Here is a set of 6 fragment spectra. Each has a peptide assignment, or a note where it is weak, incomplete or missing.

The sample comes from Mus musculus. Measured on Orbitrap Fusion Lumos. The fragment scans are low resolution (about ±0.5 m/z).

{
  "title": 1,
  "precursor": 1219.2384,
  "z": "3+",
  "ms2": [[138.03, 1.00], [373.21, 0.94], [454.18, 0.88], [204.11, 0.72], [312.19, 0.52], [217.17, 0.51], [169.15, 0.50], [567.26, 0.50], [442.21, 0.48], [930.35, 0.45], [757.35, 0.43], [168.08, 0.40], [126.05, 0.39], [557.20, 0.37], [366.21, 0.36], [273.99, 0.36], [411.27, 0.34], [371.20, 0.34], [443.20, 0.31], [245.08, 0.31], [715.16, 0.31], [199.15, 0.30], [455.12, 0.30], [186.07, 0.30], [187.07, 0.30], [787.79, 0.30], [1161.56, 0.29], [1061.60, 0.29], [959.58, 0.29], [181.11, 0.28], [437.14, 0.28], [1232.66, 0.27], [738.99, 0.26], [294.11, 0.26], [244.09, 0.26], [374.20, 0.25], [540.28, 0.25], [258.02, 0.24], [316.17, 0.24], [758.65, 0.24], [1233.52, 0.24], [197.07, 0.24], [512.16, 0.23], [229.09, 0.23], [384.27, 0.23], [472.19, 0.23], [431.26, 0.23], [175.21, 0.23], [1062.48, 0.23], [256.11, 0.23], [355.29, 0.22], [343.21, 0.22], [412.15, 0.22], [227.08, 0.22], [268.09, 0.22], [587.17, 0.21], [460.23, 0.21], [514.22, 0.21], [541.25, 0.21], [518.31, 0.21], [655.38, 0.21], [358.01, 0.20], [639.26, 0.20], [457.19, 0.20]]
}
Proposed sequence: VVSMLQGSGAMPTLVVEEGPVPFASDSDSLDS[Phospho]PTR
Certainty: strong
Not ruled out: none close
Peak labels: 373.21 -> y3; 442.21 -> y4-H3PO4; 930.35 -> b10; 757.35 -> y7-H3PO4; 557.20 -> y5-H3PO4; 715.16 -> b7; 199.15 -> b2; 787.79 -> y14++; 1161.56 -> y11-H3PO4; 1061.60 -> b11; 181.11 -> b2-H2O; 374.20 -> y3 iso1; 540.28 -> y4; 258.02 -> y2-H2O or a3; 512.16 -> b5-H2O; 175.21 -> y1; 1062.48 -> b11 iso1; 268.09 -> b3-H2O; 655.38 -> y5

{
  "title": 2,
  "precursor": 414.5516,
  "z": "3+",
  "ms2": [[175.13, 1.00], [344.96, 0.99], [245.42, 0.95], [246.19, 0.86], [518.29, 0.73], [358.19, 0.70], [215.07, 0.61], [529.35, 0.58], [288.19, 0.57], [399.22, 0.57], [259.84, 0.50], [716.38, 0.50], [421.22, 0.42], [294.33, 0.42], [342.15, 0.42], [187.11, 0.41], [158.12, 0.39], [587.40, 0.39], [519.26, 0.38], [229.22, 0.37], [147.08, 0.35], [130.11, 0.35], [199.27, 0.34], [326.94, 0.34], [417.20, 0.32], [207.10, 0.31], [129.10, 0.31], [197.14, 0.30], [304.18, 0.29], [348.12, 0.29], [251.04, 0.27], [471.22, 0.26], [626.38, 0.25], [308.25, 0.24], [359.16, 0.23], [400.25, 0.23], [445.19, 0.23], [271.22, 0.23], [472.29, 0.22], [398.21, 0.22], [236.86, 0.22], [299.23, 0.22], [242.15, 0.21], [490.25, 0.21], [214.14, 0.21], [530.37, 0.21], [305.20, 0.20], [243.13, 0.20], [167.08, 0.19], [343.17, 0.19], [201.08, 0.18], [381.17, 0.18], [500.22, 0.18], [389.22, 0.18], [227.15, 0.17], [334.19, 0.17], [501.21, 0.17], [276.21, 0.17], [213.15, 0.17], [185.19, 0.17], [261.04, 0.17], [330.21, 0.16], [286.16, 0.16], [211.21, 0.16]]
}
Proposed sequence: TLHS[Phospho]PPLQLR
Certainty: moderate
Not ruled out: T[Phospho]LHSPPLQLR [very weak]
Same sequence; the site is what is uncertain.
Peak labels under the best match: 175.13 -> y1; 518.29 -> b5-H3PO4; 215.07 -> b2; 529.35 -> y4; 288.19 -> y2; 259.84 -> b5-H3PO4++; 421.22 -> b4-H3PO4; 187.11 -> a2; 197.14 -> b2-H2O; 626.38 -> y5; 308.25 -> b6-H3PO4++; 271.22 -> y2-NH3; 398.21 -> y3-H2O; 530.37 -> y4 iso1; 334.19 -> b3-H2O; 211.21 -> b4-H3PO4++

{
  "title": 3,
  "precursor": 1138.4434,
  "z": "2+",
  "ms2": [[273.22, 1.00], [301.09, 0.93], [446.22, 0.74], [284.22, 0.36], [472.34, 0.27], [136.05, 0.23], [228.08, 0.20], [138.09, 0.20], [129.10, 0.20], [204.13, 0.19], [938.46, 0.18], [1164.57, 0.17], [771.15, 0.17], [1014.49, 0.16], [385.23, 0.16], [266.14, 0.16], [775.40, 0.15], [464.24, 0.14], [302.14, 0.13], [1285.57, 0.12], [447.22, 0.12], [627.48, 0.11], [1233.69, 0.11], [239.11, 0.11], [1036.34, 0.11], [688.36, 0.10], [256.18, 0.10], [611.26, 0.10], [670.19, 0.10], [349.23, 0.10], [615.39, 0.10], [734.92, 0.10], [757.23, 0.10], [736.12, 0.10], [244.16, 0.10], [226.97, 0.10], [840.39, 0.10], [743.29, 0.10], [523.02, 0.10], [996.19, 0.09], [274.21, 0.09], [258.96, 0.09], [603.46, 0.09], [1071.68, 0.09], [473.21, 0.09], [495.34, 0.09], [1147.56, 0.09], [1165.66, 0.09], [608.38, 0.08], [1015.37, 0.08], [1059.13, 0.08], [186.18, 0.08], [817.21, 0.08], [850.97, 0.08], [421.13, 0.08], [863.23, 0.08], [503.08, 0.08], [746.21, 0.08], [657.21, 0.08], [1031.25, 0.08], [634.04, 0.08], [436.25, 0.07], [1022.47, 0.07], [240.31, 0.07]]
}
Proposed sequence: HYYSGYSSS[Phospho]PEYSSESTHK
Certainty: moderate
Not ruled out: HYYSGYS[Phospho]SSPEYSSESTHK [very weak]; HYYSGYSS[Phospho]SPEYSSESTHK [very weak]
Same sequence; the site is what is uncertain.
Peak labels under the best match: 273.22 -> a2; 301.09 -> b2; 446.22 -> b3-H2O; 284.22 -> y2; 472.34 -> y4; 136.05 -> imm. Y; 129.10 -> y1-H2O; 938.46 -> y8; 1164.57 -> y10; 1014.49 -> b9-H3PO4; 385.23 -> y3; 266.14 -> y2-H2O; 775.40 -> y7; 464.24 -> b3; 447.22 -> b3-H2O iso1; 688.36 -> y6; 840.39 -> b7-H2O; 743.29 -> a6; 473.21 -> y4 iso1; 1147.56 -> y10-NH3; 1165.66 -> y10 iso1; 608.38 -> b5; 1015.37 -> b9-H3PO4 iso1; 863.23 -> y15++; 657.21 -> y11-H2O++; 436.25 -> a3

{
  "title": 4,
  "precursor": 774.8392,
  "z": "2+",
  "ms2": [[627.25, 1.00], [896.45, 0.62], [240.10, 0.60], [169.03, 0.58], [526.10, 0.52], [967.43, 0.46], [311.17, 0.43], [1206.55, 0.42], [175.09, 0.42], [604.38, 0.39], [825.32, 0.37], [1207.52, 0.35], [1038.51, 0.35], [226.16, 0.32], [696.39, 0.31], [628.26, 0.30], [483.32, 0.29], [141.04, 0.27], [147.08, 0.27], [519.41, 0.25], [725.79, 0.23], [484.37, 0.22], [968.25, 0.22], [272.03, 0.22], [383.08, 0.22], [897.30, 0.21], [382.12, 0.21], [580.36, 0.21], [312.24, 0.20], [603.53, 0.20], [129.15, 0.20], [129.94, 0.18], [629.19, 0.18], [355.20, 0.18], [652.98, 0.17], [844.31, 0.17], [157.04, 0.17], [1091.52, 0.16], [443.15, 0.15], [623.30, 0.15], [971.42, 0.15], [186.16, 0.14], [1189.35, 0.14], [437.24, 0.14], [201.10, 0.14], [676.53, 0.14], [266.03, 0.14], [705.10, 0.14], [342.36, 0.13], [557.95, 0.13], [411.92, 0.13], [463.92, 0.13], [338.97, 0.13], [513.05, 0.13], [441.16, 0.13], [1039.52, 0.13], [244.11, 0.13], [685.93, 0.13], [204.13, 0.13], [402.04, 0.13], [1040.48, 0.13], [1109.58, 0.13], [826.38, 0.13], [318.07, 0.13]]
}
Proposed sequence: unidentified

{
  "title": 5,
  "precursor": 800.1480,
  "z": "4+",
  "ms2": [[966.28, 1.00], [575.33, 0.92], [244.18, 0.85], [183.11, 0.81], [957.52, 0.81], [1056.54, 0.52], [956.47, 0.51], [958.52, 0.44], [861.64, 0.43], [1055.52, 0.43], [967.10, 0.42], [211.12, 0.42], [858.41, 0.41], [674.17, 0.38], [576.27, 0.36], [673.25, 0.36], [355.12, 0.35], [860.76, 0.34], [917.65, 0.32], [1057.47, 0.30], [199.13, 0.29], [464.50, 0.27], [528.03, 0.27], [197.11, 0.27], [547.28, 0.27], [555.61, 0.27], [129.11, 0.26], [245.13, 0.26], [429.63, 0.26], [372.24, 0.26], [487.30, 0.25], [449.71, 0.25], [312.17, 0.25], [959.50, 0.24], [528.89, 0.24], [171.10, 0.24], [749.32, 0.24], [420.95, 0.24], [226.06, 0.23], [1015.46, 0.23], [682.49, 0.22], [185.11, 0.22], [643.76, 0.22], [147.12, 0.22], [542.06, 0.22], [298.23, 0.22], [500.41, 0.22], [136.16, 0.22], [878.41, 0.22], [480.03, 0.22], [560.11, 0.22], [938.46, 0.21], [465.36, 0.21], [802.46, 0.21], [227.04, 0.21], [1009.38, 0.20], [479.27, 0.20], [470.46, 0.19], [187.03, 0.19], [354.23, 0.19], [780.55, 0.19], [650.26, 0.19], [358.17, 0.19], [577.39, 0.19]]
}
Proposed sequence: AS[Phospho]PSHIPSVVVLPITQQGYQHEYVDQPK
Certainty: strong
Not ruled out: ASPS[Phospho]HIPSVVVLPITQQGYQHEYVDQPK [very weak]
Same sequence; the site is what is uncertain.
Peak labels under the best match: 966.28 -> y16++; 575.33 -> b6-H3PO4; 244.18 -> y2; 957.52 -> b10-H3PO4; 1056.54 -> b11-H3PO4; 956.47 -> b9; 958.52 -> b10-H3PO4 iso1; 1055.52 -> b10; 211.12 -> a2; 858.41 -> b9-H3PO4; 576.27 -> b6-H3PO4 iso1; 673.25 -> b6; 860.76 -> y14++; 917.65 -> y15++; 1057.47 -> b11-H3PO4 iso1; 129.11 -> y1-H2O; 372.24 -> y3; 487.30 -> y4; 749.32 -> y6; 1015.46 -> y8; 682.49 -> y11++ or y17+++; 147.12 -> y1; 136.16 -> imm. Y; 878.41 -> y7; 560.11 -> b5; 938.46 -> b9-H2O; 354.23 -> y3-H2O

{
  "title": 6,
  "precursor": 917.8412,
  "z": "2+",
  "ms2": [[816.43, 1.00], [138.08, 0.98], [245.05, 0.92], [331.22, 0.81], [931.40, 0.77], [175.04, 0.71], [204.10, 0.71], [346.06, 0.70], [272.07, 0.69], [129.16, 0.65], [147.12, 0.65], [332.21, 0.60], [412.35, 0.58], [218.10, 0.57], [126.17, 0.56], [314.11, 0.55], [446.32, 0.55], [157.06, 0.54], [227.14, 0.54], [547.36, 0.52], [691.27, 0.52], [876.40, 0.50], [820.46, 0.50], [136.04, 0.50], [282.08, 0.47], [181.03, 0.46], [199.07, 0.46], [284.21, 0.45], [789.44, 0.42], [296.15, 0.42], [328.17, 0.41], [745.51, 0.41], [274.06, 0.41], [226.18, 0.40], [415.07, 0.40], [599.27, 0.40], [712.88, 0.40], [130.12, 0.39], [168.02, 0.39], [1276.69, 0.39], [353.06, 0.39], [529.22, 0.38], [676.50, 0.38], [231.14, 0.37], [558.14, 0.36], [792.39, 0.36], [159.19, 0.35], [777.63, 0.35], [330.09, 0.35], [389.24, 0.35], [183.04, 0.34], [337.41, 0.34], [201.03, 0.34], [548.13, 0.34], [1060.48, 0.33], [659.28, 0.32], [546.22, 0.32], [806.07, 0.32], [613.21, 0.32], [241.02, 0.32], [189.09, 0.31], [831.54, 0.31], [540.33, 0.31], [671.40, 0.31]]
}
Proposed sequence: ESDEDTEDAS[Phospho]ETDLAK
Certainty: strong
Not ruled out: none close
Peak labels: 816.43 -> y8-H3PO4; 331.22 -> y3; 931.40 -> y9-H3PO4; 129.16 -> y1-H2O; 147.12 -> y1; 218.10 -> y2; 314.11 -> b3-H2O; 446.32 -> y4; 547.36 -> y5; 199.07 -> b2-H2O; 676.50 -> y6; 1060.48 -> y10-H3PO4; 659.28 -> b6-H2O; 189.09 -> a2